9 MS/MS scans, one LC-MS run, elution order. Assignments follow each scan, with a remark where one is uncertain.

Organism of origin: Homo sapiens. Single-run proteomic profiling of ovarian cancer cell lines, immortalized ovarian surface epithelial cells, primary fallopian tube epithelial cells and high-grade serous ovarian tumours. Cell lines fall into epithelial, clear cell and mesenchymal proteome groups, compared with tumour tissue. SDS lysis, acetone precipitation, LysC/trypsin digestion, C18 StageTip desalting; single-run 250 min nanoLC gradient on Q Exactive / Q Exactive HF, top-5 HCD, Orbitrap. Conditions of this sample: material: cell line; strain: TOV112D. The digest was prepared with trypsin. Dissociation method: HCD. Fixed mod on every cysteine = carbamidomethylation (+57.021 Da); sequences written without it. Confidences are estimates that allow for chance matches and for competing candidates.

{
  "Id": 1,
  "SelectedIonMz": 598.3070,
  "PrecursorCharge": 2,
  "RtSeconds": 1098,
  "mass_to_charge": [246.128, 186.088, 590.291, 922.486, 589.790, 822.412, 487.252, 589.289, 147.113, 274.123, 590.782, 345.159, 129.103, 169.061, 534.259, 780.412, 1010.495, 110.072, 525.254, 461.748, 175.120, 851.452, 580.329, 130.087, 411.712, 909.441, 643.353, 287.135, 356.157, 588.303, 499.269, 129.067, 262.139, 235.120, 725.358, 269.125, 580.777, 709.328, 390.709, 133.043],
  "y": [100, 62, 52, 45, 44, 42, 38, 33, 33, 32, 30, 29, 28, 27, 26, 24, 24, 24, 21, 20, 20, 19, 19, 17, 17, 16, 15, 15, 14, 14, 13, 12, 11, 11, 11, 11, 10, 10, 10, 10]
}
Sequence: GKTSPHTPNEK, probability 0.98
Monoisotopic mass: 1194.5993 Da; Protein match: Prolyl 3-hydroxylase 2 (P3H2, Q8IVL5); Position in protein: 495-505; Measured neutral mass: 1194.599 Da
Peak annotations:
| m/z | ion |
|---|---|
| 110.072 | H immonium |
| 129.103 | y1-18 |
| 130.087 | y1-17 |
| 147.113 | y1 |
| 411.712 | y7^2 |
| 487.252 | y4 |
| 525.254 | b10^2 |
| 588.303 | y5 |
| 589.790 | prec-17^2 |
| 590.291 | prec-17^2 13C |
| 725.358 | y6 |
| 822.412 | y7 |
| 909.441 | y8 |
| 1010.495 | y9 |
Further peaks fit a co-eluting peptide: CIAAHQRPDK (2+), giving y2 262.139, b2 274.123, b3 345.159, y5 643.353, y6 780.412, y7 851.452, y8 922.486

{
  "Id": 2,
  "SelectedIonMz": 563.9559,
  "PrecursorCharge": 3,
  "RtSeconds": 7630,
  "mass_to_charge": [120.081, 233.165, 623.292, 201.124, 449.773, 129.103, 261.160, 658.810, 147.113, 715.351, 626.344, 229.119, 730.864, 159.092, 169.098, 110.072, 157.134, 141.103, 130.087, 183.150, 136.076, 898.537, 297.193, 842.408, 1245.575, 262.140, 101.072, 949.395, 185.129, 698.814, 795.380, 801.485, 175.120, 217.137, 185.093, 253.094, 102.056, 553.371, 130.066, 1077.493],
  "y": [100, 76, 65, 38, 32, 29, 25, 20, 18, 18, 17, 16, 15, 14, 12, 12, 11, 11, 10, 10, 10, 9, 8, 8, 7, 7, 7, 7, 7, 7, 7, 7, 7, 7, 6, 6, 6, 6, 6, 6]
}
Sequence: FILAPAKQEDEWDK, probability 0.99
Monoisotopic mass: 1688.8410 Da; Protein match: Prolyl 4-hydroxylase subunit alpha-1 (P4HA1, P13674); Position in protein: 321-334; Measured neutral mass: 1688.846 Da
Peak annotations:
| m/z | ion |
|---|---|
| 101.072 | Q immonium |
| 102.056 | E immonium |
| 120.081 | F immonium |
| 129.103 | y1-18 |
| 130.087 | y1-17 |
| 141.103 | internal AP-28 |
| 147.113 | y1 |
| 157.134 | internal LA-28 |
| 159.092 | W immonium |
| 169.098 | internal AP |
| 185.129 | internal LA |
| 233.165 | a2 |
| 261.160 | b2 |
| 262.140 | y2 |
| 297.193 | internal PAK |
| 623.292 | y10^2 |
| 658.810 | y11^2 |
| 715.351 | y12^2 |
| 949.395 | y7 |
| 1077.493 | y8 |
| 1245.575 | y10 |

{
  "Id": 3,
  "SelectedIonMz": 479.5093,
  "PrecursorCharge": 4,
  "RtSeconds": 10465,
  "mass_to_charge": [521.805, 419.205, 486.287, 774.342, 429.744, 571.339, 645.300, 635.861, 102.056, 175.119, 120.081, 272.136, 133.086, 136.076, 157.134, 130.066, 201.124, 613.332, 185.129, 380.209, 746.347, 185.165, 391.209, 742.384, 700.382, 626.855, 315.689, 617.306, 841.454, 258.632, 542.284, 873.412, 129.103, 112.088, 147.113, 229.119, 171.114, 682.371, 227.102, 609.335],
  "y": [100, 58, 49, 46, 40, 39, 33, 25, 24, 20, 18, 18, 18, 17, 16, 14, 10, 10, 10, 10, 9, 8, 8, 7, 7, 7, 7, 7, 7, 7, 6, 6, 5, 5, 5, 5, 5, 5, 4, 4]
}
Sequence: RDFPEEVAIVEELGRR, probability 0.99
Monoisotopic mass: 1913.9959 Da; Protein match: Pro-glucagon (GCG, P01275); Position in protein: 130-145; Measured neutral mass: 1914.008 Da
Peak annotations:
| m/z | ion |
|---|---|
| 102.056 | E immonium |
| 112.088 | R-17 immonium |
| 120.081 | F immonium |
| 157.134 | internal AI-28 |
| 171.114 | internal VA |
| 175.119 | y1 |
| 185.129 | internal AI |
| 201.124 | internal EV-28 |
| 227.102 | internal PE |
| 229.119 | internal EV |
| 258.632 | b4^2 |
| 272.136 | b2 |
| 315.689 | y5^2 |
| 380.209 | y6^2 |
| 391.209 | a3 |
| 419.205 | b3 |
| 429.744 | y7^2 |
| 486.287 | y8^2 |
| 521.805 | y9^2 |
| 571.339 | y10^2 |
| 617.306 | a5 |
| 626.855 | y11-18^2 |
| 635.861 | y11^2 |
| 645.300 | b5 |
| 700.382 | y12^2 |
| 742.384 | y6-17 |
| 746.347 | a6 |
| 774.342 | b6 |
| 841.454 | y7-17 |
| 873.412 | b7 |

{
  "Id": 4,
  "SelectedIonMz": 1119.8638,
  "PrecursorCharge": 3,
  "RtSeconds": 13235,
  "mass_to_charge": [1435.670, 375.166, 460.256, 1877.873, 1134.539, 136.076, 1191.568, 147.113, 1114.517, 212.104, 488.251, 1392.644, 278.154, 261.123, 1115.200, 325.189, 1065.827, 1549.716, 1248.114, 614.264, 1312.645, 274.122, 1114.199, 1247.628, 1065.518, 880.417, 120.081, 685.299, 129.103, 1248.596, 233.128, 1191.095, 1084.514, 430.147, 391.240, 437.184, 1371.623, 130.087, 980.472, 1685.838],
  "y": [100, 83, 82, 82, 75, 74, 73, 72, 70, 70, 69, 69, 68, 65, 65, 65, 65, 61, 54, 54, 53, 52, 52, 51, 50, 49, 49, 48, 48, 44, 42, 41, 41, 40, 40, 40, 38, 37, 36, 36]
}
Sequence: YPNISCELLTSDVSQMNDRLGEDESLLMK, probability 0.90
Monoisotopic mass: 3356.5574 Da; Protein match: Serine/threonine-protein phosphatase 6 regulatory subunit 3 (PPP6R3, Q5H9R7); Position in protein: 77-105; Measured neutral mass: 3356.570 Da
Peak annotations:
| m/z | ion |
|---|---|
| 129.103 | y1-18 |
| 130.087 | y1-17 |
| 136.076 | Y immonium |
| 147.113 | y1 |
| 233.128 | a2 |
| 261.123 | b2 |
| 278.154 | y2 |
| 325.189 | internal PNI |
| 375.166 | b3 |
| 391.240 | y3 |
| 460.256 | a4 |
| 488.251 | b4 |
| 1114.199 | prec-17^3 |
| 1134.539 | y20^2 |
| 1191.568 | b10 |
| 1247.628 | y22^2 |
| 1435.670 | y25^2 |

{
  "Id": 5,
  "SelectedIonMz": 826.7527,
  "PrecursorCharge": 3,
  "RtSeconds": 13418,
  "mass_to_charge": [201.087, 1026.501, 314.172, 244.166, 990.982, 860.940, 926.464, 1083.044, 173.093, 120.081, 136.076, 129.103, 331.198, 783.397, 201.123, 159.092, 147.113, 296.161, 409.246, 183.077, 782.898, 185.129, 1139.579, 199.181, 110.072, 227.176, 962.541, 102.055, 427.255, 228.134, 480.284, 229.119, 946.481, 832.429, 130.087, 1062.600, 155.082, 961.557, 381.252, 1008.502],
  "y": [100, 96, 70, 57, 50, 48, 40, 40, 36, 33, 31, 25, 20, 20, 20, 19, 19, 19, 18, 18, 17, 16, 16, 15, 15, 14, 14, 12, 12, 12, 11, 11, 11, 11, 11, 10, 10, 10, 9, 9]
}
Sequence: EALLAEMGVAMREDGGTLGVFSPK, probability 0.99
Monoisotopic mass: 2477.2294 Da; Protein match: Kinesin-like protein KIF1A (KIF1A, Q12756); Position in protein: 466-489; Measured neutral mass: 2477.236 Da
Peak annotations:
| m/z | ion |
|---|---|
| 102.055 | a1 |
| 120.081 | F immonium |
| 129.103 | y1-18 |
| 130.087 | y1-17 |
| 147.113 | y1 |
| 173.093 | a2 |
| 183.077 | b2-18 |
| 185.129 | internal AL |
| 199.181 | internal LL-28 |
| 201.087 | b2 |
| 227.176 | internal LL |
| 228.134 | internal GVA |
| 244.166 | y2 |
| 296.161 | b3-18 |
| 314.172 | b3 |
| 331.198 | y3 |
| 409.246 | b4-18 |
| 427.255 | b4 |
| 480.284 | b5-18 |
| 782.898 | y15^2 |
| 783.397 | y15^2 13C |
| 832.429 | y16^2 |
| 860.940 | y17^2 |
| 926.464 | y18^2 |
| 962.541 | y10 |
| 990.982 | y19^2 |
| 1026.501 | y20^2 |
| 1083.044 | y21^2 |
| 1139.579 | y22^2 |

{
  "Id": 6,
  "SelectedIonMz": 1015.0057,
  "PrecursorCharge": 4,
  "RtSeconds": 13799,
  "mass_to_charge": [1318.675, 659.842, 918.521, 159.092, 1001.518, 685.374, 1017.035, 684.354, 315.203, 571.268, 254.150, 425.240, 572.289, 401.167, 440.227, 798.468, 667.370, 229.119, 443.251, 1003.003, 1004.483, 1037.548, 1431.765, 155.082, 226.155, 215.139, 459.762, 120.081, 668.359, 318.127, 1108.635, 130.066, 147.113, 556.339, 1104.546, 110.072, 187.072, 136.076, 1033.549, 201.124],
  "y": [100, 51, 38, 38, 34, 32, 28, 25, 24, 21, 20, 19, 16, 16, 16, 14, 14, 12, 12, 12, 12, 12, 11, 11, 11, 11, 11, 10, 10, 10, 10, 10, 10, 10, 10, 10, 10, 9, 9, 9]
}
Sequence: LDLTLEIQTVGEQENGDEAPGVWMIPTSDPAANLHPAK, probability 0.90
Monoisotopic mass: 4055.9786 Da; Protein match: DNA-dependent protein kinase catalytic subunit (PRKDC, P78527); Position in protein: 579-616; Measured neutral mass: 4055.994 Da
Peak annotations:
| m/z | ion |
|---|---|
| 110.072 | H immonium |
| 147.113 | y1 |
| 155.082 | internal PG |
| 159.092 | W immonium |
| 187.072 | internal GE |
| 201.124 | a2 |
| 215.139 | internal LT |
| 229.119 | b2 |
| 254.150 | internal PGV |
| 315.203 | y3 |
| 318.127 | internal WM |
| 401.167 | internal PTSD |
| 425.240 | b4-18 |
| 440.227 | y13^3 |
| 443.251 | b4 |
| 459.762 | y9^2 |
| 556.339 | b5 |
| 571.268 | internal PGVWM |
| 659.842 | y13^2 |
| 667.370 | b6-18 |
| 684.354 | internal PGVWMI |
| 685.374 | b6 |
| 798.468 | b7 |
| 918.521 | y9 |
| 1001.518 | y19^2 |
| 1033.549 | y10 |
| 1108.635 | b10-18 |
| 1318.675 | y13 |
| 1431.765 | y14 |

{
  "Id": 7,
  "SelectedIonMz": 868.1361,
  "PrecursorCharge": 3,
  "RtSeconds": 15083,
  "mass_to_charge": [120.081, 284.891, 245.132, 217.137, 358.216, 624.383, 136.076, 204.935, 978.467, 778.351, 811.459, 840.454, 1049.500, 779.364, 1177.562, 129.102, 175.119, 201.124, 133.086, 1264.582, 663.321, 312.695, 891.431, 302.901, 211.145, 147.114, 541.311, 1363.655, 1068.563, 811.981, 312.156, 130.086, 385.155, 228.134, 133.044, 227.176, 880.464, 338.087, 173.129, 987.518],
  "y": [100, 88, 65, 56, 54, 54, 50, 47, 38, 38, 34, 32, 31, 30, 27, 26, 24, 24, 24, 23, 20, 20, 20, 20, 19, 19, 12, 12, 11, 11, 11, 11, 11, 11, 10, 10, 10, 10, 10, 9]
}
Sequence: MIILPLVVCSLVSGAASLDASCLGR, probability 0.90
Monoisotopic mass: 2601.3692 Da; Protein match: Neutral amino acid transporter A (SLC1A4, P43007); Position in protein: 88-112; Measured neutral mass: 2601.386 Da
Peak annotations:
| m/z | ion |
|---|---|
| 133.044 | C(cam) immonium |
| 175.119 | y1 |
| 217.137 | a2 |
| 245.132 | b2 |
| 358.216 | b3 |
| 663.321 | y6 |
| 778.351 | y7 |
| 891.431 | y8 |
| 978.467 | y9 |
| 1049.500 | y10 |
| 1177.562 | y12 |
| 1264.582 | y13 |
| 1363.655 | y14 |

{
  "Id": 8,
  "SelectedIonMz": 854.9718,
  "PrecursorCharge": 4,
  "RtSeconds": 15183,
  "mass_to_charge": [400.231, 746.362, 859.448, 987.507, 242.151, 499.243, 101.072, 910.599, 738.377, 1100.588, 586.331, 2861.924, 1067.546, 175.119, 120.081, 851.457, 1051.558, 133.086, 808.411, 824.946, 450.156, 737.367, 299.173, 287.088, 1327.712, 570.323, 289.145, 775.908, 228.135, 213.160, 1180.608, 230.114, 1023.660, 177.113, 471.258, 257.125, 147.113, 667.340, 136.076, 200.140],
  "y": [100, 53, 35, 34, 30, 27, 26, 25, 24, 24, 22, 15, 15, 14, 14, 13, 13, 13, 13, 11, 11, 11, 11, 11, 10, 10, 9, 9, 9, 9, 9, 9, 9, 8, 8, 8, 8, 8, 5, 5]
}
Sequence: LGQEAPAALSELLQQVVLQTGAVLQLCSVPGAR, probability 0.90
Monoisotopic mass: 3415.8497 Da; Protein match: Unhealthy ribosome biogenesis protein 2 homolog (URB2, Q14146); Position in protein: 1076-1108; Measured neutral mass: 3415.858 Da
Peak annotations:
| m/z | ion |
|---|---|
| 101.072 | Q immonium |
| 175.119 | y1 |
| 200.140 | internal QV-28 |
| 213.160 | internal VL |
| 228.135 | internal QV |
| 230.114 | internal QT |
| 242.151 | internal LQ |
| 257.125 | internal QQ |
| 299.173 | b3 |
| 400.231 | y4 |
| 586.331 | y6 |
| 667.340 | b7 |
| 738.377 | b8 |
| 746.362 | y7 |
| 851.457 | b9 |
| 859.448 | y8 |
| 987.507 | y9 |
| 1067.546 | b11 |
| 1100.588 | y10 |
| 1180.608 | b12 |
| 1327.712 | y13 |

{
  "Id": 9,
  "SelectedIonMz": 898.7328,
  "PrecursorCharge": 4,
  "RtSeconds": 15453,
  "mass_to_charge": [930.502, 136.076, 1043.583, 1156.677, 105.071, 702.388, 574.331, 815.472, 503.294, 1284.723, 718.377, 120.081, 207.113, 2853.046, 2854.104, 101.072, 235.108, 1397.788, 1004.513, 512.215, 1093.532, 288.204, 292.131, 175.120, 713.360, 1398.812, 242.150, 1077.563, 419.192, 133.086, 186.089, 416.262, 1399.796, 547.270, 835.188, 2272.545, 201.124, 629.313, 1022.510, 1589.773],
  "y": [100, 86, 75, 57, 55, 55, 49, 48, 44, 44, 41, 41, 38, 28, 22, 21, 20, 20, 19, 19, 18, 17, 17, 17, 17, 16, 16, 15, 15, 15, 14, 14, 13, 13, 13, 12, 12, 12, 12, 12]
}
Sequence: AYTTQSLASVAYQIN(deam)ALANNVLQLLDIQASQLR, probability 0.25; AYTTQSLASVAYQINALAN(deam)NVLQLLDIQASQLR, probability 0.25; AYTTQSLASVAYQINALANN(deam)VLQLLDIQASQLR, probability 0.20; AYTTQSLASVAYQ(deam)INALANNVLQLLDIQASQLR, probability 0.15
The doubt is over which residue is modified.
Protein match: Abl interactor 1 (ABI1, Q8IZP0); Position in protein: 52-84; Measured neutral mass: 3590.902 Da
Peak annotations, assuming the first:
| m/z | ion |
|---|---|
| 101.072 | Q immonium |
| 136.076 | Y immonium |
| 175.120 | y1 |
| 186.089 | internal AN |
| 201.124 | internal SL |
| 207.113 | a2 |
| 235.108 | b2 |
| 242.150 | internal QI |
| 288.204 | y2 |
| 292.131 | internal YQ |
| 416.262 | y3 |
| 419.192 | b4-18 |
| 503.294 | y4 |
| 574.331 | y5 |
| 702.388 | y6 |
| 815.472 | y7 |
| 930.502 | y8 |
| 1004.513 | b10-18 |
| 1022.510 | b10 |
| 1043.583 | y9 |
| 1156.677 | y10 |
| 1284.723 | y11 |